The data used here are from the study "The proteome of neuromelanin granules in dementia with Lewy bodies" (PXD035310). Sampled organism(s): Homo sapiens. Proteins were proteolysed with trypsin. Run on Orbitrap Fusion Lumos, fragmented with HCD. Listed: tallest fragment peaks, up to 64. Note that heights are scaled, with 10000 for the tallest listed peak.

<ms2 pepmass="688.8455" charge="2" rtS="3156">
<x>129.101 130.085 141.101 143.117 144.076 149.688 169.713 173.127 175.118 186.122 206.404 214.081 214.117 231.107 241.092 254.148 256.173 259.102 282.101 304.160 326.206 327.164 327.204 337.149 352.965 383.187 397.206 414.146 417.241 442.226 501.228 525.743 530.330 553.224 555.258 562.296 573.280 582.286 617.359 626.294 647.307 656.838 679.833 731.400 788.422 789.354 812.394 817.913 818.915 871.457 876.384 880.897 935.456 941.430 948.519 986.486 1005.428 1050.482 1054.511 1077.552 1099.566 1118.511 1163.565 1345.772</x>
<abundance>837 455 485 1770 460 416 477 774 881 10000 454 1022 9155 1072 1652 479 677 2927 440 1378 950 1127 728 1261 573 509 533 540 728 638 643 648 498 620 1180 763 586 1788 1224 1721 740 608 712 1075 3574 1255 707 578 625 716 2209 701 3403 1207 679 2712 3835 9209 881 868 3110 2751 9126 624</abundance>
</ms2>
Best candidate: [Carbamidomethyl]-GVIDM[Oxidation]GNSLIER [moderate, 65%]
Precursor neutral mass: 1375.676 Da
Identified fragments: y1+ at 175.118, a2+ at 186.122, b2+ at 214.117, int GNS-H2O at 241.092, int GNS at 259.102, y2+ at 304.160, b3+ at 327.204, y3+ at 417.241, b4+ at 442.226, y9++ at 525.743, y4+ at 530.330, y10-H2O++ at 573.280, y10++ at 582.286, y5+ at 617.359, precursor-CH4SO++ at 656.838, precursor-H2O++ at 679.833, y6+ at 731.400, y7+ at 788.422, y8-CH4SO+ at 871.457, y8+ at 935.456, y9-CH4SO+ at 986.486, y9+ at 1050.482, y10-CH4SO+ at 1099.566, y10+ at 1163.565